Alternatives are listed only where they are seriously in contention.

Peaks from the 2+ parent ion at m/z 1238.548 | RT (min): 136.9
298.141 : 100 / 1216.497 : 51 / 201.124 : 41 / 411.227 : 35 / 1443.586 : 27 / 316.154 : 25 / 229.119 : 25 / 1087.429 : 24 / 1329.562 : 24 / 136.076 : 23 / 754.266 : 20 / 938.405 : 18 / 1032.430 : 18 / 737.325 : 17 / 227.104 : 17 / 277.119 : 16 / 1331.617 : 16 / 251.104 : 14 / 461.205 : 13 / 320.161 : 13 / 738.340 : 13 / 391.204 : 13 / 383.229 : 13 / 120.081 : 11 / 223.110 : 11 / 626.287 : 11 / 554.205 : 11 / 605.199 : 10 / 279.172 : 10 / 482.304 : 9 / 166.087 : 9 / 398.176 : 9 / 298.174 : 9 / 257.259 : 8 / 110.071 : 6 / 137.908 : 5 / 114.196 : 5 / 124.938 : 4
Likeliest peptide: DISYFENIYDALHEDGDAELF (0.90)
Modifications: none
Formula: C112H154N24O40
Calculated monoisotopic mass: 2475.0754 Da
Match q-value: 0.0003
Peptide ends: one end was not made by the enzyme
Residues whose order the peaks leave open: D1-I2, Y4-F5, E6-L12, H13-E19
Assignments: 110.071 is immonium H, 120.081 is immonium F, 136.076 is immonium Y, 166.087 is y1, 201.124 is a2, 223.110 is internal SY-CO, 229.119 is b2, 251.104 is internal SY, 277.119 is internal FE, 279.172 is y2, 298.141 is b3-H2O, 316.154 is b3, 398.176 is internal SYF, 461.205 is b4-H2O, 626.287 is b5, 737.325 is b6-H2O, 1032.430 is y9

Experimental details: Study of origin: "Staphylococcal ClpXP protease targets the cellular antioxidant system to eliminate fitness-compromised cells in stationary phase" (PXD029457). Taxonomy: Staphylococcus aureus. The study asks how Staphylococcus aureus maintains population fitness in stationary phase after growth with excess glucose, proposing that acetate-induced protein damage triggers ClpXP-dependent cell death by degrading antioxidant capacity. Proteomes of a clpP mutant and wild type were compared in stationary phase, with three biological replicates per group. Protein cleavage by trypsin. MS instrument: Orbitrap Fusion Lumos.